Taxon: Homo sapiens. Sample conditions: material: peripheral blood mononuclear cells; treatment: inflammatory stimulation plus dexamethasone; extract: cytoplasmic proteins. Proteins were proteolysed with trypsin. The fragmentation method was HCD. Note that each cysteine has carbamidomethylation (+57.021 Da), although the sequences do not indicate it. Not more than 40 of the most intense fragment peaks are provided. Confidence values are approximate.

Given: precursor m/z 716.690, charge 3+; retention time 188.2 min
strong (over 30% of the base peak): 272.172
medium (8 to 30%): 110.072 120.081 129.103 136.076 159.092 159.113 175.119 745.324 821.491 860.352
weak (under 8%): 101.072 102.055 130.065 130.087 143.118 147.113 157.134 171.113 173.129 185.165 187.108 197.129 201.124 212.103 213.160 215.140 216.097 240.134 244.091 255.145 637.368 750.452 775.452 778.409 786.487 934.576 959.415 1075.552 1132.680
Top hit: KLTWFVNEGLVDGWDDPR with an M+1 precursor, 90%
Modified residues: none
Formula: C99H143N25O29
From protein: Bifunctional glutamate/proline--tRNA ligase (EPRS1, P07814)
Protein's organism: Homo sapiens
Measured neutral mass: 2147.048 Da (M+1 peak)
Order not fixed by the main ion series: K1-V6, N7-G9, G13-D16
Interpreted peaks: 102.055 -> immonium E, 120.081 -> immonium F, 143.118 -> int. GL-28, 159.092 -> immonium W, 171.113 -> int. GL, 175.119 -> y1, 185.165 -> int. LV-28, 197.129 -> int. LT-18, 213.160 -> int. LV, 215.140 -> int. LT, 216.097 -> int. NE-28, 244.091 -> int. NE, 255.145 -> y2-17, 272.172 -> y2, 745.324 -> y6, 775.452 -> b6, 860.352 -> y7, 959.415 -> y8, 1075.552 -> b9